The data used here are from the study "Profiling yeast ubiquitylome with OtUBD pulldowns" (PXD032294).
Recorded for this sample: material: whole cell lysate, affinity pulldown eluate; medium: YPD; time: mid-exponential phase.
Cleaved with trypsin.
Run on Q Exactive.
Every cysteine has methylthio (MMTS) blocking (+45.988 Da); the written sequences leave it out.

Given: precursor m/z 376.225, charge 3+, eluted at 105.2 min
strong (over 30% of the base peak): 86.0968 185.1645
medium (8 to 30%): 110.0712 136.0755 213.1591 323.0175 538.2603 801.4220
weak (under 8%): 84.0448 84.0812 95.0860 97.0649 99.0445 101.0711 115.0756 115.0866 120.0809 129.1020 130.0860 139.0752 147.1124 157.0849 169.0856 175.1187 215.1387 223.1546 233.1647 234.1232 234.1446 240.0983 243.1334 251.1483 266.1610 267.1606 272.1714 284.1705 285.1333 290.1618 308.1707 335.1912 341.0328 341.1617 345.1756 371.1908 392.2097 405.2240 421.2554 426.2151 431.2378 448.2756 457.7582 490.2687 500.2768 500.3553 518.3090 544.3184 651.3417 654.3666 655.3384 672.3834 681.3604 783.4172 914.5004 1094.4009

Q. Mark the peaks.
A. 147.1124 = y1, 284.1705 = y2, 431.2378 = y3, 544.3184 = y4, 672.3834 = y5, 801.4220 = y6, 914.5004 = y7, 457.7582 = y7 2+, 213.1591 = b2, 129.1020 = y1-H2O, 130.0860 = y1-NH3, 266.1610 = y2-H2O, 783.4172 = y6-H2O, 392.2097 = y6-H2O 2+, 185.1645 = a2, 215.1387 = int. IE-CO, 243.1334 = int. IE, 285.1333 = int. FH, 371.1908 = int. IEQ, 84.0448 = immonium E-H2O, 84.0812 = immonium K-NH3, 86.0968 = immonium L/I, 101.0711 = immonium Q, 110.0712 = immonium H, 120.0809 = immonium F

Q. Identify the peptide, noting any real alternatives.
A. IVIEQIFHK
Posterior probability: 0.99
Further peaks fit a co-eluting peptide: GIHIPYLTSK, charge 3, m/z 376.88; its peaks: 234.1446 = y2, 308.1707 = b3, 335.1912 = y3, 421.2554 = b4, 448.2756 = y4, 518.3090 = b5